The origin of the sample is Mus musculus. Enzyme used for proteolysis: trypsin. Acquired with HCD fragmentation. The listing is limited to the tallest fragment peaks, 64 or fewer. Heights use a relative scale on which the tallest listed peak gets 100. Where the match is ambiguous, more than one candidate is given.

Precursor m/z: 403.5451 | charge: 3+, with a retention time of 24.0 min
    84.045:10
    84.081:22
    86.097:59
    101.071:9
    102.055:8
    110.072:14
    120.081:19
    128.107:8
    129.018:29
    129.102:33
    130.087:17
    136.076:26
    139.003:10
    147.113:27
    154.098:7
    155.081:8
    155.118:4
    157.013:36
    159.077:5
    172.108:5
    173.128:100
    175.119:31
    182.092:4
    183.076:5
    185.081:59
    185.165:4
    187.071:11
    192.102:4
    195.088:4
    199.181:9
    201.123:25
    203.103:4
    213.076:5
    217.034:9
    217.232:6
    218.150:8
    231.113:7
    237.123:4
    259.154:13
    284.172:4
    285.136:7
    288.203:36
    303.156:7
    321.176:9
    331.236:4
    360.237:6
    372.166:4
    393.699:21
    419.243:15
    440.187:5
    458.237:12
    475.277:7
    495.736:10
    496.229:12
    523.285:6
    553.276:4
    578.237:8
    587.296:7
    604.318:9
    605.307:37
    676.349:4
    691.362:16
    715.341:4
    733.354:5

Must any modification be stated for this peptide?
Nope.

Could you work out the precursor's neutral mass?
Neutral mass = 3 × (m/z − 1.00728) = 1207.613 Da.

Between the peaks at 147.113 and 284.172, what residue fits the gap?
gap=137.059; residue=histidine (H); residue mass=137.059

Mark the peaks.
mz,ion
147.113,y1+ +K
284.172,y2+ +H
195.088,b2+ +GH
185.081,b4++ +SS
440.187,b5+ +A
553.276,b6+ +L
129.102,y1-H2O+
130.087,y1-NH3+
84.045,imm. Q-NH3
84.081,imm. K-NH3
86.097,imm. L/I
101.071,imm. Q
110.072,imm. H

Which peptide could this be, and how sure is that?
GHSSALLQMHK
ID confidence: strong, 95%